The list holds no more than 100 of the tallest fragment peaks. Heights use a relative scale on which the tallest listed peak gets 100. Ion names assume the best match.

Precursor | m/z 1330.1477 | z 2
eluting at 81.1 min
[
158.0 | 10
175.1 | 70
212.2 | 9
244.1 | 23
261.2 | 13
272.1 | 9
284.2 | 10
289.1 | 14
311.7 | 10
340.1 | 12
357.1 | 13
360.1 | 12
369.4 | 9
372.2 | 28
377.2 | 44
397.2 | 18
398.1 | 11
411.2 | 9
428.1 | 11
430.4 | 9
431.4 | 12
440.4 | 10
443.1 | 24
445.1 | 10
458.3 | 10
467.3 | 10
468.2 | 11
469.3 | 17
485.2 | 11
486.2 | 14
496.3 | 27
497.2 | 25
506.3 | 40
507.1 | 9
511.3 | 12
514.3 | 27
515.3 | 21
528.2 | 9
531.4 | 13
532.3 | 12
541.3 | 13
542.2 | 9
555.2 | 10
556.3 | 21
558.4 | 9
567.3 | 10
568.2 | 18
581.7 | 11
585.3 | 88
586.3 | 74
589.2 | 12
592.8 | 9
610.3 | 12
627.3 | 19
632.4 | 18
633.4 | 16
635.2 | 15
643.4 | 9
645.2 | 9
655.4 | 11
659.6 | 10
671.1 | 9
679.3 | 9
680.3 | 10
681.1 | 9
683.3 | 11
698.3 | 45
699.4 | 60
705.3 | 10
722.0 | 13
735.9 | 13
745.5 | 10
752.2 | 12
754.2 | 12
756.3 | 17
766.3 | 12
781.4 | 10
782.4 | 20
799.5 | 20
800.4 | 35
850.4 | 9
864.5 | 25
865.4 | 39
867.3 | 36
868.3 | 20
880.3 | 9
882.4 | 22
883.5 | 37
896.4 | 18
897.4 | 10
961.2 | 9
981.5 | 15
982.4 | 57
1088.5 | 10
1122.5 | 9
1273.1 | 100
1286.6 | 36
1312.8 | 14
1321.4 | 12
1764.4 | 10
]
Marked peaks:
ion	m/z
y1	175.1
y3	377.2
y4	506.3
y5	635.2
y6	766.3
y7	867.3
y15++	882.4
y23++	1273.1
b3	244.1
b4	372.2
b5	485.2
b6	556.3
b7	627.3
b9	896.4
b11	1122.5
y2-NH3	289.1
b5-H2O	467.3
b5-NH3	468.2
b7-NH3	610.3
a6	528.2
precursor-H2O++	1321.4
y4 M+1	507.1
y7 M+1	868.3
b9 M+1	897.4
Candidate peptides:
  DGAQLAALRPEIAQQTETMEEAMR (prob. 0.99)
Theoretical neutral mass: 2658.2741 Da; Precursor error: +2.5 ppm; Intensity explained: 30%; Cleavages seen: 14 of 23; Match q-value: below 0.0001; Observed mass: 2658.281 Da; Order taken from the database: G2-A3, L8-R9, P10-E11, I12-E17, A22-M23

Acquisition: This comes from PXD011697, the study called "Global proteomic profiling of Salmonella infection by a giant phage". Source species: Salmonella phage SPN3US. Experimental condition: material: cells; medium: M9CA medium with glucose. Cleavage enzyme: trypsin. Instrument of acquisition: Orbitrap Fusion Lumos. Fragments were measured at unit resolution, so match them within 0.5 m/z.